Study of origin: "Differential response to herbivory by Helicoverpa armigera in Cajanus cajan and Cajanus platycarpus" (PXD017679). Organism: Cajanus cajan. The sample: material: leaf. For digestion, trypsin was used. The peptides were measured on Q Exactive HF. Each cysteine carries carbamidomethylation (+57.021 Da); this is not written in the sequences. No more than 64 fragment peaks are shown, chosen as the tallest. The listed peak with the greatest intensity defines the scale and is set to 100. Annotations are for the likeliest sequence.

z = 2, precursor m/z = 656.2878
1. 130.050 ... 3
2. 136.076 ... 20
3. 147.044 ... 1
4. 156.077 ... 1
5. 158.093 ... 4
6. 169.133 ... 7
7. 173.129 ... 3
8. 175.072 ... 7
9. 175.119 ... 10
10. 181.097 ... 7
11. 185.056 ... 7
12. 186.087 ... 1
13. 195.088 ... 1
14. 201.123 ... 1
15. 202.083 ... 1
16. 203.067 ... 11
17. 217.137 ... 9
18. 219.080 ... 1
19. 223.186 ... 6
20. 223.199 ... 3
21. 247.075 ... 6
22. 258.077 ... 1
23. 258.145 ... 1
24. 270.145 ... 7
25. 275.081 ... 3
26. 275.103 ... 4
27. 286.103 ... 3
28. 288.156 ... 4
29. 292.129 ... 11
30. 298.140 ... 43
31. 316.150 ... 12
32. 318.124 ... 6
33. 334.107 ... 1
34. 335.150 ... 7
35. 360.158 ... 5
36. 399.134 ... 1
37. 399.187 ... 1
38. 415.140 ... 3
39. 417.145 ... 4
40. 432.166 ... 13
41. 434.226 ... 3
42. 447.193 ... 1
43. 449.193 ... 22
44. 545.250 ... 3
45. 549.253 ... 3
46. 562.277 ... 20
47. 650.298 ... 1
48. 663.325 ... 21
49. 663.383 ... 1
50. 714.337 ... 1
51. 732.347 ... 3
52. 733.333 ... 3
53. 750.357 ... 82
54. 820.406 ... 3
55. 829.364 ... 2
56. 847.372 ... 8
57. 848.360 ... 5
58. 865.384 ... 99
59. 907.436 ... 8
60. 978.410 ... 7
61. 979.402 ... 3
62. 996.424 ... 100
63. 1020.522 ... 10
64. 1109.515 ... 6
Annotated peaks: 158.093 y1-NH3, 173.129 int(SI-CO), 175.072 a2, 175.119 y1, 185.056 b2-H2O, 201.123 int(SI), 203.067 b2, 219.080 int(MD-CO), 247.075 int(MD), 275.081 int(NC), 288.156 a3, 298.140 b3-H2O, 316.150 b3, 318.124 y2-NH3, 334.107 int(MDS), 335.150 y2, 360.158 int(IMD), 432.166 y3-NH3, 447.193 b4, 449.193 y3, 545.250 y4-NH3, 562.277 y4, 663.325 y5, 732.347 y6-H2O, 733.333 y6-NH3, 750.357 y6, 847.372 y7-H2O, 848.360 y7-NH3, 865.384 y7, 978.410 y8-H2O, 979.402 y8-NH3, 996.424 y8, 1109.515 y9
Proposed sequence: DSIMDSTINCR
Match confidence: 50%
Other contenders: DSIMDSTLNCR 50%
The sequence fits with Ile and with Leu.
Neutral mass: 1310.561 Da